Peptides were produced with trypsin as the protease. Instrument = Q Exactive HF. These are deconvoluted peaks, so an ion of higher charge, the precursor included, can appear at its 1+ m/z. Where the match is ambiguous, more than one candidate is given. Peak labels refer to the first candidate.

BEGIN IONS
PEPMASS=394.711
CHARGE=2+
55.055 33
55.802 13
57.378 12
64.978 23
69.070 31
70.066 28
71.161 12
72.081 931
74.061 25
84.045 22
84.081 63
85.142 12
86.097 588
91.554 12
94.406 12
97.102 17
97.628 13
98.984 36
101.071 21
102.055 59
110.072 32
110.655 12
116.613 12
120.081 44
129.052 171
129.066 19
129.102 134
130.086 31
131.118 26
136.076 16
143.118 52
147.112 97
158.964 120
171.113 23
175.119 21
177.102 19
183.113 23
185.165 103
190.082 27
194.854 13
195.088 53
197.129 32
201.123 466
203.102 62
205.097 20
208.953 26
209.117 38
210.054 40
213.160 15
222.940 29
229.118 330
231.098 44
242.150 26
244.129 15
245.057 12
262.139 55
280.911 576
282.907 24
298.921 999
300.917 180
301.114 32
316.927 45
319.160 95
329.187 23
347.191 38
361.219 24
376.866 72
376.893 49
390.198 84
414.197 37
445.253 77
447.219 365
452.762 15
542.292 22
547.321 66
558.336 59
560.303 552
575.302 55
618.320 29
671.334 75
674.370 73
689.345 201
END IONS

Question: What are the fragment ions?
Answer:
imm(V): 72.081
imm(E-H2O): 84.045
imm(K-NH3): 84.081
imm(L/I): 86.097
int. GA-CO: 101.071
imm(E): 102.055
int. GA: 129.066
y1-H2O: 129.102
y1-NH3: 130.086
int. IG-CO: 143.118
y1: 147.112
int. IG: 171.113
a2: 201.123
b2: 229.118
int. IGA: 242.150
y2-H2O: 244.129
y2: 262.139
int. GAGD: 301.114
y3: 319.160
y4: 390.198
y5: 447.219
y6-H2O: 542.292
y6: 560.303
y7-H2O: 671.334
y7: 689.345

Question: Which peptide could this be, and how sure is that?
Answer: VEIGAGDK (0.99)